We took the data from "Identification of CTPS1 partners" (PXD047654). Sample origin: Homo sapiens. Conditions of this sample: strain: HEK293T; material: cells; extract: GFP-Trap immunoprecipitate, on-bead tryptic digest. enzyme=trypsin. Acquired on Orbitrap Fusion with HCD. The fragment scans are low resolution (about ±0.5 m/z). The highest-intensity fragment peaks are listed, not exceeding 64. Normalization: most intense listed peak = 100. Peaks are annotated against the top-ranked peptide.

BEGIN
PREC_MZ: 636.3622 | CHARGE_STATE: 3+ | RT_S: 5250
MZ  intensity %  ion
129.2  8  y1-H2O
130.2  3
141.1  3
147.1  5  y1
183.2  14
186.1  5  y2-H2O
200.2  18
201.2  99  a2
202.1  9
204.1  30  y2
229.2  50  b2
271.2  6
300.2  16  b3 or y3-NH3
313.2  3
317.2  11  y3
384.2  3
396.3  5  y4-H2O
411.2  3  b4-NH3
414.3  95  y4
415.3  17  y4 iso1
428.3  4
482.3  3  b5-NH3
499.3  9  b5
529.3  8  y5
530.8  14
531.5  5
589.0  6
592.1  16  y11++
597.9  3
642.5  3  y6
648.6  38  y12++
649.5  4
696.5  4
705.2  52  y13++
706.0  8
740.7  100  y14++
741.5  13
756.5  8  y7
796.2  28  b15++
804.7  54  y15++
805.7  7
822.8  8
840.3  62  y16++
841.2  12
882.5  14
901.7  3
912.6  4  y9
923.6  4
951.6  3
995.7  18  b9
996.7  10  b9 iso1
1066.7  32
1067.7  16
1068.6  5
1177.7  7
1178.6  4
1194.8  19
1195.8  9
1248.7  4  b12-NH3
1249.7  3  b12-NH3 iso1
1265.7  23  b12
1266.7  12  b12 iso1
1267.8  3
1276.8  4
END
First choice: DLAQALINRGVNLDPLGK - confident, 99%
Mods: none
Formula: C83H143N25O26
Error: +0.6 ppm
Share of listed intensity explained: 74%
Bonds covered: 14 of 17
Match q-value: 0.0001
From protein: 28S rRNA (cytosine(4447)-C(5))-methyltransferase (NOP2, P46087)
Residues: 323-340
Species: Homo sapiens
Precursor neutral mass: 1906.065 Da
Order not shown by the fragments: D1-L2, N8-R9, G10-V11